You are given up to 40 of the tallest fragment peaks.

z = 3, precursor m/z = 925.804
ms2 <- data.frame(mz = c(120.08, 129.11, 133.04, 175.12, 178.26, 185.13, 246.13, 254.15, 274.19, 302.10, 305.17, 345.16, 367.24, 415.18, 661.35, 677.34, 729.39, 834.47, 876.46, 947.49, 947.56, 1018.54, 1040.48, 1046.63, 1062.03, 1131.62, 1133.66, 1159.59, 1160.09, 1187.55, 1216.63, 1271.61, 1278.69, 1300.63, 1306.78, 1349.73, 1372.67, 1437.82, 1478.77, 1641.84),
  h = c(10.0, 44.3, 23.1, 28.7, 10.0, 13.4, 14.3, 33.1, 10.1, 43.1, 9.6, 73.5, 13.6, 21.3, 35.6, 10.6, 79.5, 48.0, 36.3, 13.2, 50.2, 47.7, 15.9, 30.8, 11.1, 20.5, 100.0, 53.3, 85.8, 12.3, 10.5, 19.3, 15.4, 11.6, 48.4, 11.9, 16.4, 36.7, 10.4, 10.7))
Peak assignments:
immonium F	120.08
immonium C(cam)	133.04
y1	175.12
b2	185.13
b3	345.16
y7	729.39
y8	876.46
y9	947.49
y10	1018.54
y11	1131.62
y23^2	1159.59
y23^2+i	1160.09
y12	1278.69
y13	1349.73
y14	1478.77
y15	1641.84
Ranking:
1) IAC[+57.0215]LPVASGAGHYEAFLAAFPGEALSR - 0.99
PTMs: carbamidomethylation on C3; Source protein: Hypothetical conserved protein (RHE_PF00104, Q2JZI9); Measured neutral mass: 2774.390 Da

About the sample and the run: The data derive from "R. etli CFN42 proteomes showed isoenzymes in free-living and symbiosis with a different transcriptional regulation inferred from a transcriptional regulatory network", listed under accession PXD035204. The sample analysed here came from Rhizobium etli CFN 42. Sample conditions: strain: CFN42; material: free-living cells; setting: free-living culture; time: 6 h growth; medium: minimal medium with ammonium chloride and succinate. Enzyme: trypsin. Acquisition details: instrument LTQ, fragmentation HCD.